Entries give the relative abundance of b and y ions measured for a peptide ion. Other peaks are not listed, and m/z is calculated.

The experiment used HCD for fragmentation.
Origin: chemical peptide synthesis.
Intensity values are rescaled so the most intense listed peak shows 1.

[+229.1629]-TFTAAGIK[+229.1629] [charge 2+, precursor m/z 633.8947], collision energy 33
331.218 0.840 <b1>
376.276 1.000 <y1>
478.286 0.520 <b2>
489.360 0.200 <y2>
546.381 0.860 <y3>
579.334 0.560 <b3>
617.418 0.810 <y4>
650.371 0.640 <b4>
688.456 0.620 <y5>
721.408 0.590 <b5>
778.430 0.590 <b6>
789.503 0.670 <y6>
891.514 0.600 <b7>
936.572 0.790 <y7>

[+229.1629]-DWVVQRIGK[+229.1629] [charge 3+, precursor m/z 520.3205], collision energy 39
345.197 0.760 <b1>
351.745 0.090 <y4(2+)>
376.276 0.340 <y1>
415.774 0.040 <y5(2+)>
433.297 0.950 <y2>
465.308 0.100 <y6(2+)>
507.290 0.300 <b6(2+)>
514.843 0.090 <y7(2+)>
531.276 0.560 <b2>
546.381 0.680 <y3>
592.343 0.040 <b8(2+)>
607.882 1.000 <y8(2+)>
630.345 0.850 <b3>
729.413 0.390 <b4>
830.541 0.040 <y5>
857.472 0.090 <b5>
929.609 0.050 <y6>

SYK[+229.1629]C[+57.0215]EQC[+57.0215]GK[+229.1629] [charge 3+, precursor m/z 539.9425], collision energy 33
251.103 0.120 <b2>
297.168 0.080 <y3(2+)>
304.684 0.110 <b3(2+)>
361.197 0.060 <y4(2+)>
376.276 0.250 <y1>
433.297 1.000 <y2>
449.221 0.240 <b5(2+)>
513.250 0.120 <b6(2+)>
593.328 1.000 <y3>
608.361 0.510 <b3>
684.362 0.310 <y7(2+)>
721.386 0.420 <y4>
768.391 0.170 <b4>
850.429 0.080 <y5>
897.434 0.140 <b5>
1025.492 0.090 <b6>

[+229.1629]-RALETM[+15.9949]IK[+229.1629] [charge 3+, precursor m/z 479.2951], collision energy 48
193.639 0.310 <b1(2+)>
229.158 0.160 <b2(2+)>
285.700 0.140 <b3(2+)>
350.221 0.290 <b4(2+)>
376.276 1.000 <y1>
386.271 0.130 <b1>
400.745 0.150 <b5(2+)>
457.308 0.060 <b2>
489.360 0.350 <y2>
570.393 0.080 <b3>
699.435 0.120 <b4>
737.443 0.020 <y4>
800.483 0.060 <b5>
866.485 0.030 <y5>